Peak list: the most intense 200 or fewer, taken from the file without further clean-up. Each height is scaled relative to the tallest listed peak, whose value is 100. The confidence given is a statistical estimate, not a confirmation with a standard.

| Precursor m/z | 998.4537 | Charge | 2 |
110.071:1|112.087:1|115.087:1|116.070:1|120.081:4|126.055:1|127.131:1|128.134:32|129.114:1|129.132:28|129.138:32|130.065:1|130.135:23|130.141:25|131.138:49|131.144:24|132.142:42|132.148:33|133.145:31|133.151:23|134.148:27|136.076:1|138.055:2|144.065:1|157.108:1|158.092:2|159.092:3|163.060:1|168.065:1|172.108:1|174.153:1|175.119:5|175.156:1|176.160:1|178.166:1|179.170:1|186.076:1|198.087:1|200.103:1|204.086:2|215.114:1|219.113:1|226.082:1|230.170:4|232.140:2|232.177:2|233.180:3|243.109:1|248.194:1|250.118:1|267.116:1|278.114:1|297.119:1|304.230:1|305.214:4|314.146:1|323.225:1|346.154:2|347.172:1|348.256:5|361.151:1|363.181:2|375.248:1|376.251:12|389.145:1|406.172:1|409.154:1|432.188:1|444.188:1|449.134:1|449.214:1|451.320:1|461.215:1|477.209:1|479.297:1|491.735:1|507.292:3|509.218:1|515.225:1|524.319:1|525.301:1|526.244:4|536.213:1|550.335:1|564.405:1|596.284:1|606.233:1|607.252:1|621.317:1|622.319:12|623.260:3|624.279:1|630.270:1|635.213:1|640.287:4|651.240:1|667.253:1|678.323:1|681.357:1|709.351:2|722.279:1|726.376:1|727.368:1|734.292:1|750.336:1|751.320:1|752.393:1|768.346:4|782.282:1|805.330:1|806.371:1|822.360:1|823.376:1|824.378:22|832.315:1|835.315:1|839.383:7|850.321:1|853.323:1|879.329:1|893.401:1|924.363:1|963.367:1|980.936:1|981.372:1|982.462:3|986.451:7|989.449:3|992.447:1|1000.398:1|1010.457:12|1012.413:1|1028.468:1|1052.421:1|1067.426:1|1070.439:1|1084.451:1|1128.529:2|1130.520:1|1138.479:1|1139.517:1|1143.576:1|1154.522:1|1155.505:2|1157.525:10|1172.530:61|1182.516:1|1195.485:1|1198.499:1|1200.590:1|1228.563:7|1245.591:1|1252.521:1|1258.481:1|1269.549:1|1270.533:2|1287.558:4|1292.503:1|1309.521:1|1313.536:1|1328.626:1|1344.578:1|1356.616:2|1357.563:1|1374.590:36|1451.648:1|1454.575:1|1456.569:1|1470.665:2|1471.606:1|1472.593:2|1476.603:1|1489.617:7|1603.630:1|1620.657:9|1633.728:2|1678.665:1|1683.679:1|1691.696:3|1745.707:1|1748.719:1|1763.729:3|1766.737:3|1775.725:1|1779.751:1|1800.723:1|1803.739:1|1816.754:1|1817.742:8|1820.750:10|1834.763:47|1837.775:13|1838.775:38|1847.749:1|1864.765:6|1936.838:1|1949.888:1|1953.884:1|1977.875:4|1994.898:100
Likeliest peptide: [+304.2071]-AMDSDWFAQNYMGR
Estimated confidence: 99%
Formula: C81[13C]7H127N21[15N]2O26S2; Calculated monoisotopic mass: 1994.8940 Da; Mass error: -0.6 ppm; Matched intensity: 69%; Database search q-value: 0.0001; Protein match: Trifunctional enzyme subunit beta, mitochondrial (Hadhb, Q60587); Measured neutral mass: 1994.893 Da; Residues the ladder does not order: none
Assigned peaks: 175.119 [y(1)], 232.140 [y(2)], 363.181 [y(3)], 526.244 [y(4)], 640.287 [y(5)], 768.346 [y(6)], 839.383 [y(7)], 986.451 [y(8)], 1172.530 [y(9)], 1287.558 [y(10)], 1374.590 [y(11)], 1489.617 [y(12)], 1620.657 [y(13)], 376.251 [b(1)], 507.292 [b(2)], 622.319 [b(3)], 709.351 [b(4)], 824.378 [b(5)], 1010.457 [b(6)], 1157.525 [b(7)], 1228.563 [b(8)], 1356.616 [b(9)], 1470.665 [b(10)], 1633.728 [b(11)], 157.108 [y(1)-H2O], 158.092 [y(1)-NH3], 215.114 [y(2)-NH3], 346.154 [y(3)-NH3], 509.218 [y(4)-NH3], 623.260 [y(5)-NH3], 751.320 [y(6)-NH3], 822.360 [y(7)-NH3], 1155.505 [y(9)-NH3], 1269.549 [y(10)-H2O], 1270.533 [y(10)-NH3], 1357.563 [y(11)-NH3], 1471.606 [y(12)-H2O], 1472.593 [y(12)-NH3], 1603.630 [y(13)-NH3], 806.371 [b(5)-H2O], 992.447 [b(6)-H2O], 1139.517 [b(7)-H2O], 348.256 [a(1)], 479.297 [a(2)], 681.357 [a(4)], 982.462 [a(6)], 1328.626 [a(9)], 989.449 [prec-H2O(2+)], 172.108 [int. AQ-CO], 200.103 [int. AQ], 219.113 [int. FA], 243.109 [int. QN], 250.118 [int. NY-CO], 278.114 [int. NY], 314.146 [int. AQN], 347.172 [int. FAQ], 389.145 [int. SDW], 406.172 [int. QNY], 409.154 [int. NYM], 449.134 [int. MDSD], 461.215 [int. FAQN], 477.209 [int. AQNY], 536.213 [int. SDWF], 112.087 [imm. R-NH3], 120.081 [imm. F], 129.114 [imm. R], 136.076 [imm. Y], 159.092 [imm. W], 305.214 [tag ion], 127.131 [tag reporter], 128.134 [tag reporter], 129.132 [tag reporter], 129.138 [tag reporter], 130.135 [tag reporter], 130.141 [tag reporter], 131.138 [tag reporter], 131.144 [tag reporter], 132.142 [tag reporter], 132.148 [tag reporter], 133.145 [tag reporter], 133.151 [tag reporter], 134.148 [tag reporter]

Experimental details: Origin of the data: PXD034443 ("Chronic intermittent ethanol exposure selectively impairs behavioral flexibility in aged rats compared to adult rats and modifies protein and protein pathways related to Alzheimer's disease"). In terms of species, the sample is from Rattus norvegicus. Recorded for this sample: material: hippocampus; time: aged (70 weeks old at start); tmt mix: ethanol gavage and water gavage rats; fraction: 3. Digestion of the proteins employed trypsin. The peptides were measured on Q Exactive HF.